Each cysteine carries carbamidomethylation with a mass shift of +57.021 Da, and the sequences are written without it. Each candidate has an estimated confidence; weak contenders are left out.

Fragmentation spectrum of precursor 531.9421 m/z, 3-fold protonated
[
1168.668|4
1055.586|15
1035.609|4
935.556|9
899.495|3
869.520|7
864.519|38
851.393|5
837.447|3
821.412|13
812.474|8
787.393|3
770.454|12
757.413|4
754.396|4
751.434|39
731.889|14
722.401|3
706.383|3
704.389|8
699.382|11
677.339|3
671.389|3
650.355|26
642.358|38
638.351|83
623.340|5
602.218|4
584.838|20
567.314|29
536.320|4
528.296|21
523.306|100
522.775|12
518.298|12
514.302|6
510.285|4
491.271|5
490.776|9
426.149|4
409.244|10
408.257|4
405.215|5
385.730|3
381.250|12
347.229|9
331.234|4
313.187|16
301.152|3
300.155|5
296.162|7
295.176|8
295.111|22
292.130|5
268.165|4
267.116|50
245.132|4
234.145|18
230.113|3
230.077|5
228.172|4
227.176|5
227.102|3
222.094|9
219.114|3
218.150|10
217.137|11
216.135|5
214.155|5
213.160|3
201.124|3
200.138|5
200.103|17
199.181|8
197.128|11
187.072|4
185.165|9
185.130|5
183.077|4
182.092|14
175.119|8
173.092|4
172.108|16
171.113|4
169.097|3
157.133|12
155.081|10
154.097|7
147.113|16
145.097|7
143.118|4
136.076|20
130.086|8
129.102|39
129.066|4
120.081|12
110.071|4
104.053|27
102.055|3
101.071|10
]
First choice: MYMIGEVKPELQR - very strong
Elemental formula: C70H116N18O20S2; Theoretical neutral mass: 1592.8055 Da; Explained intensity: 28%; Backbone bonds with an ion: 8 of 12; Protein match: Methionine aminopeptidase (map, A0AB37MCM7); Taxon: Bacteroides intestinalis; Residues the ladder does not order: G5-E6, P9-Q12
Ion assignments: Q immonium 101.071; E immonium 102.055; M immonium 104.053; Y immonium 136.076; y1 175.119; a2 267.116; b2 295.111; internal-IGE 300.155; y6²⁺ 385.730; b3 426.149; y8-H2O²⁺ 490.776; y8-NH3²⁺ 491.271; y9²⁺ 528.296; y10²⁺ 584.838; y5 642.358; y11²⁺ 650.355; y12²⁺ 731.889; y6 770.454; y7 869.520; y9 1055.586; y10 1168.668
Likely co-fragmented peptide: QALIAGYLSK (2+), giving y1 147.113; b2 200.103; y2 234.145; b3 313.187; y3 347.229; y5 567.314; y6 638.351; y7 751.434; y8 864.519; y9 935.556

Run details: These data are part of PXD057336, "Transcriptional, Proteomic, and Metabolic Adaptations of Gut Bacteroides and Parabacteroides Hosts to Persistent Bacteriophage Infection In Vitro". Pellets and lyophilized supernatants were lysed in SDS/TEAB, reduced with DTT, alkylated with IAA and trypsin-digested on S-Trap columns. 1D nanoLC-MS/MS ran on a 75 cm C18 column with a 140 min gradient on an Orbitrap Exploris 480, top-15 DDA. The digest was prepared with trypsin. Mass spectrometer Orbitrap Exploris 480, fragmentation HCD.